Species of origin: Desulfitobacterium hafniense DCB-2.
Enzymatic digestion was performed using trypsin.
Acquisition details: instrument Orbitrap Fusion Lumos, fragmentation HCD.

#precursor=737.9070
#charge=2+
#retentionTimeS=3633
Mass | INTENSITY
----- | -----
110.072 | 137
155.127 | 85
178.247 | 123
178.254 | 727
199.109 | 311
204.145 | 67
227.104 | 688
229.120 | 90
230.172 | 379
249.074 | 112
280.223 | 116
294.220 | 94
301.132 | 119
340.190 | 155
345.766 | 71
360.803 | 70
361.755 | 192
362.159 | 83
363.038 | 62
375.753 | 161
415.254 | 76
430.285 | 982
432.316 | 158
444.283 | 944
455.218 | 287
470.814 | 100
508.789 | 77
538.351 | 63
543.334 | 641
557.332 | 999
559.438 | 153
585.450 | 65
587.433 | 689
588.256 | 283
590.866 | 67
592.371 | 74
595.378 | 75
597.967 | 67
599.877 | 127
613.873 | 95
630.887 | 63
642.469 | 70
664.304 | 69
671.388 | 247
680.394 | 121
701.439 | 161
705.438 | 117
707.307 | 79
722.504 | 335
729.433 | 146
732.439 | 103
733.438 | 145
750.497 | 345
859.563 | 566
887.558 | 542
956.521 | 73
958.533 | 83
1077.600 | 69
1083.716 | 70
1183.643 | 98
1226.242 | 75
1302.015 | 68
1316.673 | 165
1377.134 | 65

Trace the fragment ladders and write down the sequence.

The precursor sits at m/z 737.9070 with charge 2+, so the neutral mass is 1473.799 Da.

y ions: C-terminus first, starting mass water plus a proton (19.018):
y2 249.074: +230.056 = a mass that would fit D + D
y3 362.159: +113.085 = L/I
y5 588.256: +226.097 = a gap, perhaps E + P
Gap from the last y ion to MH+: 886.55 = a gap, not read here

Start at 1.007 (a proton) and follow the b series from the N-terminus:
b1 587.433: +586.426 = K(+229.16) with the terminal +229.16
b2 750.497: +163.064 = Y
b3 887.558: +137.061 = H

These steps get as far as [+229.1629]-K[+229.1629]YH{226.097}L{230.056}, leaving the gaps open. L is written for L/I.

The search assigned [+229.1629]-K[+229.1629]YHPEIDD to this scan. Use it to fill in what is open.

Gap 226.097 -> PE (226.095)
Gap 230.056 -> DD (230.054)
Calculated mass 1473.787 Da; observed 1473.799 Da.

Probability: 0.98
Identified fragments: 110.072 imm H, 230.172 intact tag, 249.074 y2, 340.190 PEI internal, 362.159 y3, 455.218 PEID internal, 557.332 b5++, 559.438 a1, 587.433 b1, 588.256 y5, 613.873 b6++, 671.388 b7++, 707.307 y6-H2O, 722.504 a2, 750.497 b2, 859.563 a3, 887.558 b3